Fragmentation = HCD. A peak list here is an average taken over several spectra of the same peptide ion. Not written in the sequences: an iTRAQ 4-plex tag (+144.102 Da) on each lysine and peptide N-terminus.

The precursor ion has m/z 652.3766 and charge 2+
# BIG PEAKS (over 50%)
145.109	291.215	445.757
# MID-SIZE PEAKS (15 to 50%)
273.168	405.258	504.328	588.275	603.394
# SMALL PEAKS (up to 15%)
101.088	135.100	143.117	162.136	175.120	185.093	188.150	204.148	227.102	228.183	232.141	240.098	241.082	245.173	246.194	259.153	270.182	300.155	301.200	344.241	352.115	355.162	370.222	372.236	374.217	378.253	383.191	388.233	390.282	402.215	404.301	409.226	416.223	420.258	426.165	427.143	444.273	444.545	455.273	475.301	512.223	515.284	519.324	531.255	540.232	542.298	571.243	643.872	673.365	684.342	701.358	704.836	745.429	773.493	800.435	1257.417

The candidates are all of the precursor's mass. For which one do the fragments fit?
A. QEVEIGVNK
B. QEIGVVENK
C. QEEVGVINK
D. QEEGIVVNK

D, peptide QEEGIVVNK.

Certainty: confident
Marked peaks:
- y1, 291.215
- intact tag, 145.109
- y2, 405.258
- b4, 588.275
- y3, 504.328
- b1, 273.168
- y4, 603.394
- y2-NH3, 388.233
- b5, 701.358
- b2, 402.215
- a5, 673.365
- a1, 245.173
- b3, 531.255
- b6, 800.435
- a2, 374.217
- EGI internal, 300.155
- y6, 773.493
- b4-NH3, 571.243
- GIV internal, 270.182
- parent-NH3++, 643.872